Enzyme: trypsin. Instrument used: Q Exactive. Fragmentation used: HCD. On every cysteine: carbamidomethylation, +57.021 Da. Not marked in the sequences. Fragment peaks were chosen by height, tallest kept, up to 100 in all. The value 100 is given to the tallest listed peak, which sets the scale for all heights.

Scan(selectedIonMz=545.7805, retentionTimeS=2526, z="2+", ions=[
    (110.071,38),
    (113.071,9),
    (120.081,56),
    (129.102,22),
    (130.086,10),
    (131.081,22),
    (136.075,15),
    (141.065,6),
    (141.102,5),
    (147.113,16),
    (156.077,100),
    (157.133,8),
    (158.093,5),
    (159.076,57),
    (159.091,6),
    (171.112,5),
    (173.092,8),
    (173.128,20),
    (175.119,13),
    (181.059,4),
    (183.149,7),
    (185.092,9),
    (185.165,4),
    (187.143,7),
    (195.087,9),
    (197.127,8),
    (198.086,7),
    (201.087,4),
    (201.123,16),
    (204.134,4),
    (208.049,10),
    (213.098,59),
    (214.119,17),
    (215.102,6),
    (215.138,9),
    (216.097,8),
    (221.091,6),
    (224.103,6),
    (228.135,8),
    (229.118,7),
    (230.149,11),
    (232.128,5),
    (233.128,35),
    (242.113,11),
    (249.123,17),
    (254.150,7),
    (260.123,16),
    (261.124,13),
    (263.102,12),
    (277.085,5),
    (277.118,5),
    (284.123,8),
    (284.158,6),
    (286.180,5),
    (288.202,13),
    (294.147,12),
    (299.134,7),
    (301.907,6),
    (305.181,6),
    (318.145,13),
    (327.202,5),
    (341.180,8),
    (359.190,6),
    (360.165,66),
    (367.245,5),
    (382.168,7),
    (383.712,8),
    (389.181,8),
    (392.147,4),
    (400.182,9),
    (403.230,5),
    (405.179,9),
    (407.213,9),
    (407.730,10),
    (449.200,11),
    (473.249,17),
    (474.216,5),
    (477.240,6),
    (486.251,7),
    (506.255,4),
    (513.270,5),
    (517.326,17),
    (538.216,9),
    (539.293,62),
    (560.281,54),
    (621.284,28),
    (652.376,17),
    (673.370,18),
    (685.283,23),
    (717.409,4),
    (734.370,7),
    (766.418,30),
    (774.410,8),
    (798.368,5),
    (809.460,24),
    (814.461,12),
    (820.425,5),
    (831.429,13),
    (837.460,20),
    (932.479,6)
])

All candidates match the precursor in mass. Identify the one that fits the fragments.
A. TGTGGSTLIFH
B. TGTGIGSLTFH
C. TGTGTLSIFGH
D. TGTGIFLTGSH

C, i.e. TGTGTLSIFGH.

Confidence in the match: firm, 99%
Annotation: 156.077 = y1, 360.165 = y3, 213.098 = y2, 159.076 = b2, 120.081 = imm(F), 560.281 = y5, 110.071 = imm(H), 131.081 = a2, 173.128 = internal-LS-28, 673.370 = y6, 473.249 = y4, 201.123 = internal-LS, 260.123 = b3, 831.429 = y8, 242.113 = b3-18, 215.138 = internal-TL, 400.182 = b5-18, 407.213 = y8-18^2, 195.087 = y2-18, 197.127 = internal-TL-18, 216.097 = internal-GTG, 774.410 = y7, 299.134 = b4-18, 187.143 = internal-TL-28, 198.086 = internal-GTG-18, 486.251 = y10-18^2, 932.479 = y9, 141.065 = b2-18, 359.190 = internal-GTLS, 232.128 = a3, 513.270 = b6-18